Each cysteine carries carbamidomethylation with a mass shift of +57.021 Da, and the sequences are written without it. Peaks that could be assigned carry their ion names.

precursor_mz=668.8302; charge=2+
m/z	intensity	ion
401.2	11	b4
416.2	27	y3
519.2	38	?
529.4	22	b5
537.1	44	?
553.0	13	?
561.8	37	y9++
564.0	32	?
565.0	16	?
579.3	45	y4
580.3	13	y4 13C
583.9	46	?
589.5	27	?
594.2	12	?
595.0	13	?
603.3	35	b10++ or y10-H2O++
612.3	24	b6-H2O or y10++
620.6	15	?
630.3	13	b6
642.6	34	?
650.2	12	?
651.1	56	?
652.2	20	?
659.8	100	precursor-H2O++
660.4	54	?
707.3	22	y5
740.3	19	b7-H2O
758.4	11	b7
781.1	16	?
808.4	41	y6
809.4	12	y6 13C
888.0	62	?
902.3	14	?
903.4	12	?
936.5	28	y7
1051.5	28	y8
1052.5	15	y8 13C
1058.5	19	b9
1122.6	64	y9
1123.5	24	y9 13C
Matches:
  LTADQTQYHFL (secure)
Elemental formula: C61H89N15O19
Monoisotopic mass: 1335.6459 Da
Error: -0.1 ppm
Explained intensity: 53%
Bond coverage: 8 of 10
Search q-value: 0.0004
From protein: Phosphoenolpyruvate carboxykinase (ATP) (pckA, Q8X733)
Position in protein: 374-384
Taxon: Escherichia coli
Neutral mass: 1335.646 Da
Order taken from the database: L1-T2, F10-L11

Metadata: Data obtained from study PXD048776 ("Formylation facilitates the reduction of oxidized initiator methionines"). Sample origin: Escherichia coli. The sample: method: C18 nanoLC, Orbitrap Fusion Lumos, positive mode, DDA CID. Peptides were generated by digestion with trypsin. Fragmentation was carried out by CID. Fragment tolerance: 0.5 m/z.